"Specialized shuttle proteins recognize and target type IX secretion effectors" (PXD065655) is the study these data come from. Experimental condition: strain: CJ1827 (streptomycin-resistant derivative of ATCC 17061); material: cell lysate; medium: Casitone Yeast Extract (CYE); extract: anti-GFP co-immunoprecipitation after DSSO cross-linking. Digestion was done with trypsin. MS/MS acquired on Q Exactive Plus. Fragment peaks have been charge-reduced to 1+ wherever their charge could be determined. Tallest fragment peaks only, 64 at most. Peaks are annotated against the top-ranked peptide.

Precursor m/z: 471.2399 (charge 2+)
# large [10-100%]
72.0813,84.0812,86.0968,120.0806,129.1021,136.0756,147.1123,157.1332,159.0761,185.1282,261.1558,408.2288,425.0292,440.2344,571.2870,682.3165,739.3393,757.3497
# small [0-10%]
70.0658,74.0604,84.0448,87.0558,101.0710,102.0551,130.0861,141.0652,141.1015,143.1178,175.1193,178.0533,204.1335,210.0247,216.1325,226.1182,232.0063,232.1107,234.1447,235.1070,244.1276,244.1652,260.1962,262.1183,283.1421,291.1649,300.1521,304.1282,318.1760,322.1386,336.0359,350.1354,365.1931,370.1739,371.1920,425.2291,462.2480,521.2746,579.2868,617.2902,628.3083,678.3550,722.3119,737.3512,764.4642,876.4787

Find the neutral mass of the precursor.
940.465 Da, i.e. (m/z − 1.00728) × 2.

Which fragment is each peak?
| m/z | ion |
|---|---|
| 84.0812 | K-17 immonium |
| 86.0968 | L/I immonium |
| 87.0558 | N immonium |
| 120.0806 | F immonium |
| 129.1021 | y1-18 |
| 130.0861 | y1-17 |
| 136.0756 | Y immonium |
| 147.1123 | y1 |
| 157.1332 | a2 |
| 185.1282 | b2 |
| 244.1276 | y2-17 |
| 261.1558 | y2 |
| 262.1183 | int FN |
| 322.1386 | int E[+57.0215]Y-28 |
| 350.1354 | int E[+57.0215]Y |
| 370.1739 | y5-18^2 |
| 371.1920 | b3 |
| 571.2870 | y4 |
| 739.3393 | y5-18 |
| 757.3497 | y5 |

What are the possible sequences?
AIE[+57.0215]YFNK
Assignment confidence: highly likely

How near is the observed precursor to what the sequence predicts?
The expected m/z is 471.2400, making the error -0.2 ppm.